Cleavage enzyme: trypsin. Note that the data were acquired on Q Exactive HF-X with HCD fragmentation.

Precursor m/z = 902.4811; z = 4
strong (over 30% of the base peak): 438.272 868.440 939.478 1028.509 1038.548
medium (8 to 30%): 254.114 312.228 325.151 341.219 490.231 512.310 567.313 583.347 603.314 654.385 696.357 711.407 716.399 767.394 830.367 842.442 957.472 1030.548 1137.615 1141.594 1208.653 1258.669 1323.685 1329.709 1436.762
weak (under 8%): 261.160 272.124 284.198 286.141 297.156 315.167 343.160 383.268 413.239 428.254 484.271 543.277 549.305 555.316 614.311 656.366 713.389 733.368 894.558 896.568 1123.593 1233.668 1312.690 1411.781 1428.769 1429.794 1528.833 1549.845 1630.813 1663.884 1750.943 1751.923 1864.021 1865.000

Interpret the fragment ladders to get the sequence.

With a charge of 4+, the precursor at m/z 902.4811 amounts to 3605.895 Da as a neutral molecule.

Reading from the C-terminal end, the y series starts at water plus a proton (19.018):
y 341.219: +322.201 = an unassigned stretch
y 438.272: +97.053 = P
y 567.313: +129.041 = E
y 696.357: +129.044 = E
y 767.394: +71.037 = A
y 868.440: +101.046 = T
y 939.478: +71.038 = A
y 1038.548: +99.070 = V
y 1137.615: +99.067 = V
y 1208.653: +71.038 = A
y 1323.685: +115.032 = D
y 1436.762: +113.077 = L/I
y 1549.845: +113.083 = L/I
y 1663.884: +114.039 = N
From the last y ion to the whole peptide (MH+): 1943.02 = an unassigned stretch

b-ion series, N-terminus onward, starting at 1.007 (a proton):
b 312.228: +311.221 = an unassigned stretch
b 383.268: +71.040 = A
b 512.310: +129.042 = E
b 583.347: +71.037 = A
b 654.385: +71.038 = A
b 711.407: +57.022 = G
b 842.442: +131.035 = M
b 957.472: +115.030 = D
b 1028.509: +71.037 = A
b 1141.594: +113.085 = L/I
b 1630.813: +489.219 = an unassigned stretch

b 1630.813 plus y 1663.884 differs from the neutral mass plus two protons by 313.21 = an unassigned stretch

That gives <311.221>AEAAGMDAL<489.219><313.21>NLLDAVVATAEEP<322.201>; these steps do not settle the rest. Read L as L or I.

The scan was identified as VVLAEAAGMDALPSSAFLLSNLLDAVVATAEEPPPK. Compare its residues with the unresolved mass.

311.221 Da is VVL, whose residues add up to 311.221.
489.219 Da is PSSAF, whose residues add up to 489.222.
313.21 Da is LLS, whose residues add up to 313.200.
322.201 Da is PPK, whose residues add up to 322.200.
Total: 3605.890 Da calculated, 3605.895 Da from the precursor.

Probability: 99%
Ions assigned: 254.11 -> AEA-H2O internal | 261.16 -> FL internal | 272.12 -> AEA internal | 284.20 -> VLA internal | 286.14 -> DAV internal | 297.16 -> LSN-H2O internal | 312.23 -> b3 | 315.17 -> LSN internal | 341.22 -> y3 | 343.16 -> AEAA internal | 383.27 -> b4 | 413.24 -> VLAE internal | 438.27 -> y4 | 490.23 -> PSSAF internal | 512.31 -> b5 | 549.31 -> y5-H2O | 567.31 -> y5 | 583.35 -> b6 | 603.31 -> PSSAFL internal | 654.39 -> b7 | 696.36 -> y6 | 711.41 -> b8 | 767.39 -> y7 | 842.44 -> b9 | 868.44 -> y8 | 939.48 -> y9 | 957.47 -> b10 | 1028.51 -> b11 | 1038.55 -> y10 | 1123.59 -> b12-H2O | 1137.62 -> y11 | 1141.59 -> b12 | 1208.65 -> y12 | 1233.67 -> y24++ | 1323.69 -> y13 | 1436.76 -> y14 | 1549.85 -> y15 | 1630.81 -> b17 | 1663.88 -> y16 | 1750.94 -> y17 | 1864.02 -> y18